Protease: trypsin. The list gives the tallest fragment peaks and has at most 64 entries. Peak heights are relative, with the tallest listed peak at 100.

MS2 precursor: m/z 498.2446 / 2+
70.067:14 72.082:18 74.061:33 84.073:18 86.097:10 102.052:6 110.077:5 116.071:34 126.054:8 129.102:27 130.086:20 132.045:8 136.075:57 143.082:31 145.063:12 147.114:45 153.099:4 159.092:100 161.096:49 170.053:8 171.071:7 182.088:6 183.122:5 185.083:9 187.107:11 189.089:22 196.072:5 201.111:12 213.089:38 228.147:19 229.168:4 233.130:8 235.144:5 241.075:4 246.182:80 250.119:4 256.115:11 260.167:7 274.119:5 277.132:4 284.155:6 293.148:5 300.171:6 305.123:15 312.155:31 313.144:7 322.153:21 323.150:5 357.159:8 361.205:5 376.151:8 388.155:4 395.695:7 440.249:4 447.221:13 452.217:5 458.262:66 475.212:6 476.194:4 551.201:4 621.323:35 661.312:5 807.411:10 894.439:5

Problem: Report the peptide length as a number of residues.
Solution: The peptide has 8 residues.

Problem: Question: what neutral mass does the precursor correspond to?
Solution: In daltons, 994.475, from (m/z − 1.00728) × 2.

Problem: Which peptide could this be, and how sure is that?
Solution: TSWYPDVK 99%

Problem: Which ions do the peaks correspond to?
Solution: imm. W 159.092, y2 246.182, y4 458.262, imm. Y 136.075, a2 161.096, y1 147.114, int PD 213.089, y5 621.323, a1 74.061, int PDV 312.155, y1-H2O 129.102, b2 189.089, y1-NH3 130.086, imm. V 72.082, imm. P 70.067, y6 807.411, b3-H2O 357.159, int YPD 376.151, b2-H2O 171.071, y6-NH3++ 395.695, int SW 274.119, y7 894.439, y3 361.205, y4-H2O 440.249

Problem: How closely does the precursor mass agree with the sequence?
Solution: Compared with the calculated m/z (498.2453), the error amounts to -1.4 ppm.

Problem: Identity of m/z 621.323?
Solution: m/z 621.323 is identified as y5, representing the last 5 residues (YPDVK), charge 1+.